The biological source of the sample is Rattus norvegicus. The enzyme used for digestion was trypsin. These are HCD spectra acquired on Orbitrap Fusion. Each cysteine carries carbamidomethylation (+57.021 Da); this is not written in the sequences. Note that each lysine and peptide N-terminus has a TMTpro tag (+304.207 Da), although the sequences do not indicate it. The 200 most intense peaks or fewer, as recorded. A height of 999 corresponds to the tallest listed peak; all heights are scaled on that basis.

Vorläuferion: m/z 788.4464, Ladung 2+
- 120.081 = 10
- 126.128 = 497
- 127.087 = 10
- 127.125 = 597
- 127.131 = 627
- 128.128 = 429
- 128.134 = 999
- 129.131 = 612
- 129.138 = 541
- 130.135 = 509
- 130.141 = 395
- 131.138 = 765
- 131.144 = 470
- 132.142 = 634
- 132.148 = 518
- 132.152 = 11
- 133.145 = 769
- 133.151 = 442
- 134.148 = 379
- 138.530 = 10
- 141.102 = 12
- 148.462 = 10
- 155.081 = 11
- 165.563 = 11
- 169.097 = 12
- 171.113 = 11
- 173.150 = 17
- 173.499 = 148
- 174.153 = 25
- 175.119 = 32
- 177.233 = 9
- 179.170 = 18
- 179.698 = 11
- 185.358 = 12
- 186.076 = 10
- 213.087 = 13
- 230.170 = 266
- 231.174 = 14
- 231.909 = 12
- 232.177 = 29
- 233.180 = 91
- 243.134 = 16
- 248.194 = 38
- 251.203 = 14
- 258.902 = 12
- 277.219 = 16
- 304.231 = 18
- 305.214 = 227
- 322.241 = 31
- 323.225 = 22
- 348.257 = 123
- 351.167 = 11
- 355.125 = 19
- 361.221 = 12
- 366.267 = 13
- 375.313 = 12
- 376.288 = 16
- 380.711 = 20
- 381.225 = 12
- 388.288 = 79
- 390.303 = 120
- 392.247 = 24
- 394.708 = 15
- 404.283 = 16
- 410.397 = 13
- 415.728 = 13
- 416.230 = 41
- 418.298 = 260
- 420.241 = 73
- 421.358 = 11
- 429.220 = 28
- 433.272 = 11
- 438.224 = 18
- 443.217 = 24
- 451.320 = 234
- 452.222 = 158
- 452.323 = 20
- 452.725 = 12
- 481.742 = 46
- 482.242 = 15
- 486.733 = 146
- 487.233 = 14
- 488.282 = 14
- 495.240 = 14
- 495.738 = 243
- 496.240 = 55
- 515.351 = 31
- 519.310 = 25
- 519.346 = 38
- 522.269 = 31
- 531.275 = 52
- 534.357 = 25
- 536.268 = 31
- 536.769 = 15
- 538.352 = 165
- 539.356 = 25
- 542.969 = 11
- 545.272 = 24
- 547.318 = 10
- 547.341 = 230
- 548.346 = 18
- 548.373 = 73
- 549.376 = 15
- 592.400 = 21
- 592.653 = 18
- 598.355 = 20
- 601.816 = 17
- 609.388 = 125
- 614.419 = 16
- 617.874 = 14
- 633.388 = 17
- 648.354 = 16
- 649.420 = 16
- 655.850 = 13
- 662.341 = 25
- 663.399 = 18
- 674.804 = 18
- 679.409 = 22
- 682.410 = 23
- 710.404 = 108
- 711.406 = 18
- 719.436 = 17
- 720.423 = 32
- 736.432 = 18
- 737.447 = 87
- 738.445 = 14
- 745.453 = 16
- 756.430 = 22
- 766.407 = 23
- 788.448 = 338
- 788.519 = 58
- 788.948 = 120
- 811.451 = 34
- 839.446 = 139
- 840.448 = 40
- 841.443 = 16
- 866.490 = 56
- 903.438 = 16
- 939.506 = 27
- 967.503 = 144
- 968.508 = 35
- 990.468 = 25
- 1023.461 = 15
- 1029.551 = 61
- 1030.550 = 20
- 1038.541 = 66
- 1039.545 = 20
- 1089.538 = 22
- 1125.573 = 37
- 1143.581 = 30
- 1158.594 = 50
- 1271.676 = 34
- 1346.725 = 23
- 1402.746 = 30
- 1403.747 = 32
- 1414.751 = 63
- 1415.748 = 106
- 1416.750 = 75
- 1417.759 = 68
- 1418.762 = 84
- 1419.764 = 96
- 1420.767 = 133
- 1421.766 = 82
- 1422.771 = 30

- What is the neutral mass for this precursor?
  Evaluating 2 × (m/z − 1.00728) gives 1574.878 Da.

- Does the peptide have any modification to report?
  The answer is no.

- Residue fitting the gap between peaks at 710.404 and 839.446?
  The gap equals 129.042 and corresponds to glutamate (E), which has a residue mass of 129.043.

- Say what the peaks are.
  128.134 reporter ion, 133.145 reporter ion, 131.138 reporter ion, 132.142 reporter ion, 127.131 reporter ion, 129.131 reporter ion, 127.125 reporter ion, 129.138 reporter ion, 132.148 reporter ion, 130.135 reporter ion, 126.128 reporter ion, 131.144 reporter ion, 133.151 reporter ion, 128.128 reporter ion, 130.141 reporter ion, 134.148 reporter ion, 788.448 prec^2+, 418.298 b1, 451.320 y1, 547.341 b2, 305.214 tag ion, 538.352 y2, 967.503 b5, 839.446 b4, 609.388 y3, 788.948 prec^2+ M+1, 390.303 a1, 710.404 b3, 737.447 y4, 1038.541 b6, 1029.551 y6, 866.490 y5, 1158.594 y7, 840.448 b4 M+1, 519.346 a2, 1125.573 b7, 968.508 b5 M+1, 811.451 a4, 720.423 y4-17, 939.506 a5, 539.356 y2 M+1, 682.410 a3, 1030.550 y6 M+1, 452.323 y1 M+1, 1039.545 b6 M+1, 548.346 b2 M+1, 711.406 b3 M+1, 719.436 y4-18, 738.445 y4 M+1, 132.152 reporter ion

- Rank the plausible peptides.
  * LEYEQASK [99%]

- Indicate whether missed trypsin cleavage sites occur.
  Count: 0.